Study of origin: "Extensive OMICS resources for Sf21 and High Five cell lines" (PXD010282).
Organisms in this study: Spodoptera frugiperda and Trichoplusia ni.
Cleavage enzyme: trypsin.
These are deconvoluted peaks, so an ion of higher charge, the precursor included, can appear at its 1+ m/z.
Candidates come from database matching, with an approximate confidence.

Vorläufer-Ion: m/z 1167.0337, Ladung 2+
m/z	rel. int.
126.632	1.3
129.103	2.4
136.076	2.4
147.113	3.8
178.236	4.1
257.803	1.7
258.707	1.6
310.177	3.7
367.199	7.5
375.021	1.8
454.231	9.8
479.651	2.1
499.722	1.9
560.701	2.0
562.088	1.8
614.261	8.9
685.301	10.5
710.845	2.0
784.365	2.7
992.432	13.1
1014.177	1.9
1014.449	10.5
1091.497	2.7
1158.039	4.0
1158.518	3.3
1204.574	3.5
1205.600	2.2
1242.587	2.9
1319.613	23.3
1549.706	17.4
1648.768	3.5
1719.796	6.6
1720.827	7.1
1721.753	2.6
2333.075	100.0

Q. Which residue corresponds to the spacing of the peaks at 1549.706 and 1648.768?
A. Peak-to-peak difference 99.062; matches valine (V), residue mass 99.068.

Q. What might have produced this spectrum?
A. FSELERDDVLDTEVAC(+57.02)SGYK
Estimated confidence: secure

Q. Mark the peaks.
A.
mz,ion
147.113,y1
310.177,y2
367.199,y3
454.231,y4
614.261,y5
685.301,y6
784.365,y7
1014.449,y9
1242.587,y11
992.432,b8
1091.497,b9
1204.574,b10
1319.613,b11
710.845,b12^2
1549.706,b13
1648.768,b14
1719.796,b15
129.103,y1-H2O
1158.039,precursor-H2O^2
1158.518,precursor-NH3^2
2333.075,precursor
136.076,imm. Y

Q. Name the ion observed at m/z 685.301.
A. m/z 685.301 represents y6, namely the last 6 residues (ACSGYK), charge 1+.

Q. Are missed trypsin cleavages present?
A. 1 missed, following R6.